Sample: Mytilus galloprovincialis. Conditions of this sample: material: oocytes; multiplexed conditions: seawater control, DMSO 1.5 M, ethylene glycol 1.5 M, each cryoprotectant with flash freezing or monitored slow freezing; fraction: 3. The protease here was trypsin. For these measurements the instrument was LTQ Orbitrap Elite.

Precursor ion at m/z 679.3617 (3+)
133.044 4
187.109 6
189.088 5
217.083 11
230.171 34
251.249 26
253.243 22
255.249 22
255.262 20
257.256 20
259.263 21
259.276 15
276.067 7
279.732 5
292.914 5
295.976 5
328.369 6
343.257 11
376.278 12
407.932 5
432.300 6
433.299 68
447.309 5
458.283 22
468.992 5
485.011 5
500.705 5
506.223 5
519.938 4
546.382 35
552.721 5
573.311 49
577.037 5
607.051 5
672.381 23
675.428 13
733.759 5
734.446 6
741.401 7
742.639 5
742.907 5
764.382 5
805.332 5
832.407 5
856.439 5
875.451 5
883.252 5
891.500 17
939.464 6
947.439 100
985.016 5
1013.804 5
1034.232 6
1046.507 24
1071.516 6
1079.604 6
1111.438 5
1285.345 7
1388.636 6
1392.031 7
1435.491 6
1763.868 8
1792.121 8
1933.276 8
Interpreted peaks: 133.044 Imm-C(cam) | 187.109 internal VS | 189.088 internal SE-CO | 217.083 internal SE | 230.171 intact tag | 276.067 internal C[Carbamidomethyl]D | 343.257 b1 | 376.278 y1 | 433.299 y2 | 458.283 b2 | 546.382 y3 | 573.311 b3 | 672.381 b4 | 675.428 y4 | 832.407 b5 | 891.500 y6 | 947.439 b6 | 1046.507 b7
ID: [TMT6plex]-LN[Deamidated]DVC[Carbamidomethyl]DVVSEELGK[TMT6plex], 0.99
Elemental formula: C81[13C]8H148N18[15N]2O31S; Theoretical neutral mass: 2035.0549 Da; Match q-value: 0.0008; Protein match: Ferritin (MGAL_10B061171, A0A8B6GDF2); Location: 102-115; Precursor neutral mass: 2035.063 Da